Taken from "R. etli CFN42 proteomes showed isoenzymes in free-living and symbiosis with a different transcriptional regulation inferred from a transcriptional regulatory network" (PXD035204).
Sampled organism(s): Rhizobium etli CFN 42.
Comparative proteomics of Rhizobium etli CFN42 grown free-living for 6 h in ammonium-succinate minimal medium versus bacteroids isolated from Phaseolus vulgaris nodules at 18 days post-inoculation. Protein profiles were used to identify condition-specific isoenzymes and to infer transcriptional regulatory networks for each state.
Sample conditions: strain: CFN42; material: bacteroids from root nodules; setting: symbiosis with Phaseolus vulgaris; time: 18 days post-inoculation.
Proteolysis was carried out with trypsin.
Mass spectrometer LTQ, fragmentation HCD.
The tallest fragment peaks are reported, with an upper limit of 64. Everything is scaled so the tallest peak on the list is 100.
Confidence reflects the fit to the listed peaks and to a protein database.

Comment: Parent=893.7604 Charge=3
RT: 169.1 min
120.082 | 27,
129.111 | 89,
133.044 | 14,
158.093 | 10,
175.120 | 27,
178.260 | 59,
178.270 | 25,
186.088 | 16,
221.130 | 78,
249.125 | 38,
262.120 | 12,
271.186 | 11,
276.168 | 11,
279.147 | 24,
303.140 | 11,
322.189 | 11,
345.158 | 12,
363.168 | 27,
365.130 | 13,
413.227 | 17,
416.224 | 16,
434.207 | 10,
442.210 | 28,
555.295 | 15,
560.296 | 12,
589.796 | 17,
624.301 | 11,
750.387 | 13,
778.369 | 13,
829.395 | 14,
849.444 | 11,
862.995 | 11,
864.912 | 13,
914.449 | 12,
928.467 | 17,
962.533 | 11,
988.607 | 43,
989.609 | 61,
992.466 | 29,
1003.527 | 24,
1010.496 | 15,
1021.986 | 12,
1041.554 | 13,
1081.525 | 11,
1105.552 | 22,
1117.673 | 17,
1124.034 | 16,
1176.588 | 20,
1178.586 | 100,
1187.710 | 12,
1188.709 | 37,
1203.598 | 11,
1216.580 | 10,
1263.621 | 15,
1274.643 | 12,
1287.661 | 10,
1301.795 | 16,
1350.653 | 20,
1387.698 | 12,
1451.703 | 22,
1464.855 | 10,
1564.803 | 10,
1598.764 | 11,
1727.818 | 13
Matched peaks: 120.082 = Imm-F | 158.093 = y1-NH3+ | 175.120 = y1+ | 221.130 = a2+ | 249.125 = b2+ | 276.168 = y2+ | 345.158 = b3-H2O+ | 363.168 = b3+ | 413.227 = y3+ | 434.207 = b4+ | 560.296 = y4+ | 778.369 = y6+ | 829.395 = y7-CH4SO+ | 928.467 = y8-CH4SO+ | 992.466 = y8+ | 1041.554 = y9-CH4SO+ | 1105.552 = y9+ | 1176.588 = y10+ | 1263.621 = y11+ | 1350.653 = y12+ | 1387.698 = y13-CH4SO+ | 1451.703 = y13+ | 1598.764 = y14+ | 1727.818 = y15+
Best match: TFNAGFNTVEFTSSALVDM[Oxidation]AFHTR (confidence 99%)
Modifications: oxidation on M19 | Monoisotopic mass: 2678.2435 Da | Matched intensity: 36% | Organism: Rhizobium etli | Precursor neutral mass: 2678.259 Da | Order not shown by the fragments: T1-F2, G5-V9, V17-D18, M19-A20
Likely co-fragmented peptide: GFC[Carbamidomethyl]PVAPNVAFETIPAGSYSLDNVR, charge 3, m/z 894.44; its peaks: 365.130 = b3+ | 1010.496 = y9+ | 1081.525 = y10+ | 1178.586 = y11+